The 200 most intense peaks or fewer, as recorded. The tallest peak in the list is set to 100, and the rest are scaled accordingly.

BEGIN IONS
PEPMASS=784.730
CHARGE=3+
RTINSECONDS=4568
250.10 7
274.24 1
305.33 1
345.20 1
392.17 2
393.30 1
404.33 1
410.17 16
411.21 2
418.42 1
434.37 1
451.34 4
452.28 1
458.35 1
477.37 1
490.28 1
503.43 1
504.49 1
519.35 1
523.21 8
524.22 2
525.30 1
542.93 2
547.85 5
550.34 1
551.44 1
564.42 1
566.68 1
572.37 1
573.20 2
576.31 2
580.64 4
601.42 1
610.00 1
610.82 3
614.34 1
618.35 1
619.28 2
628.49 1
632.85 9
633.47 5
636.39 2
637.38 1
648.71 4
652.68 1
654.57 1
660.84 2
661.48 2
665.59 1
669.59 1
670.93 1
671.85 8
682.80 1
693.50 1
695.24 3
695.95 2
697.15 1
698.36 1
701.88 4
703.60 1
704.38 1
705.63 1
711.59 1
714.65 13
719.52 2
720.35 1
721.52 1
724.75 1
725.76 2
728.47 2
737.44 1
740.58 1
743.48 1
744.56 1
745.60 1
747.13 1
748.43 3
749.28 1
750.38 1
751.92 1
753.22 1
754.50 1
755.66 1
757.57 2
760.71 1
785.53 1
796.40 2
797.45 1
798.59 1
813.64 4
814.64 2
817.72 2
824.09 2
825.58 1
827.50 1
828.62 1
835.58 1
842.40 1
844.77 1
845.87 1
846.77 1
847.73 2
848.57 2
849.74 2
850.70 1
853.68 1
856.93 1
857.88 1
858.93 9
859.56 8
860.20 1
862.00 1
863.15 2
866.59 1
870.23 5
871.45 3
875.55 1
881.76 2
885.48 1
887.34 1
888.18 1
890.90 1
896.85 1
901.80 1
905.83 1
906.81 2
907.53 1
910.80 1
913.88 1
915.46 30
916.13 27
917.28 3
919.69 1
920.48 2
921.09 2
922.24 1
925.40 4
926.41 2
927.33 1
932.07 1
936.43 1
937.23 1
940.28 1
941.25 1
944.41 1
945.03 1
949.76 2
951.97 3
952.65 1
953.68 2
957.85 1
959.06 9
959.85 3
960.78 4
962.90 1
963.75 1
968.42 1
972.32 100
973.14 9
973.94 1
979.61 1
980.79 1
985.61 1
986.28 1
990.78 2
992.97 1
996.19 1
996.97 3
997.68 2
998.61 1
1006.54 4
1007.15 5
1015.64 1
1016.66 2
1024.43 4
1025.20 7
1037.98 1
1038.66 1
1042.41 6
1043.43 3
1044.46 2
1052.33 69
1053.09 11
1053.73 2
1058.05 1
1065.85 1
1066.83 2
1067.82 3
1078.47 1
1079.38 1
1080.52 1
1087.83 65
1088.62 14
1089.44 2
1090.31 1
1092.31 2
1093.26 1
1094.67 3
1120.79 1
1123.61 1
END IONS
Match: (+304.21)-EK(+304.21)LDGLYEC(+57.02)ILC(+57.02)AC(+57.02)
Conf.: 0.99
Modifications: an iTRAQ 8-plex tag on the N-terminus, an iTRAQ 8-plex tag on K2, carbamidomethylation on C9, carbamidomethylation on C12 and carbamidomethylation on C14 | Intensity explained: 50% | Bonds covered: 9 of 13 | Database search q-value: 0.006 | Measured neutral mass: 2351.168 Da | Residues the ladder does not order: E1-D4, G5-L6
Identified fragments:
  250.10 y2
  392.17 y3-H2O
  393.30 y3-H2O iso1
  410.17 y3
  411.21 y3 iso1
  523.21 y4
  524.22 y4 iso1
  547.85 b4²⁺
  632.85 b6²⁺
  714.65 b7²⁺
  796.40 y6
  797.45 y6 iso1
  848.57 b2-H2O
  858.93 b9²⁺
  915.46 b10²⁺
  925.40 y7
  926.41 y7 iso1
  972.32 b11²⁺
  1052.33 b12²⁺
  1087.83 b13²⁺
  1094.67 b4

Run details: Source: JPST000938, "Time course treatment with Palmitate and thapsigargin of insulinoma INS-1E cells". organism=Rattus rattus. Sample details: material: INS-1E insulinoma cells; strain: INS-1E. Digestion protease: trypsin. Fragmentation by CID; spectra measured on LTQ Orbitrap Velos. MS2 resolution: low (0.5 m/z tolerance).